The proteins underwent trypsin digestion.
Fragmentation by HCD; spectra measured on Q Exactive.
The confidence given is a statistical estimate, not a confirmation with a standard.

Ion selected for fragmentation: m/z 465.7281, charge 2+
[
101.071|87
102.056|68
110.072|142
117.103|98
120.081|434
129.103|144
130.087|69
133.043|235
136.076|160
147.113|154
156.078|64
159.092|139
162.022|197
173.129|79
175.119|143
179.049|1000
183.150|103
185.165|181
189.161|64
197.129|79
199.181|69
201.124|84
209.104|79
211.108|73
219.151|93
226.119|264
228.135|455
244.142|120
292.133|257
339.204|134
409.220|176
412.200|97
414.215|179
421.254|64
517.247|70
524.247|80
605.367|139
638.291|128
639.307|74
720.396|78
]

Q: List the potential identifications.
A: VQWPQLC[Carbamidomethyl], very likely

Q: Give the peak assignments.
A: 101.07 imm. Q, 133.04 imm. C(cam), 159.09 imm. W, 179.05 y1, 211.11 b2-NH3, 228.14 b2, 292.13 y2, 339.20 int. PQL, 412.20 int. QWP, 414.22 b3, 517.25 y4

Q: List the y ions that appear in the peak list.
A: y1, y2 and y4.

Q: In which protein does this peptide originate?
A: Signal transducer and activator of transcription (STAT5A, A0A8V0ZMK5, Gallus gallus), residues 502 to 508; the same sequence is also encoded elsewhere (other genes: 2).

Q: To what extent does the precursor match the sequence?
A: A theoretical m/z of 465.7287 puts the error at -1.4 ppm.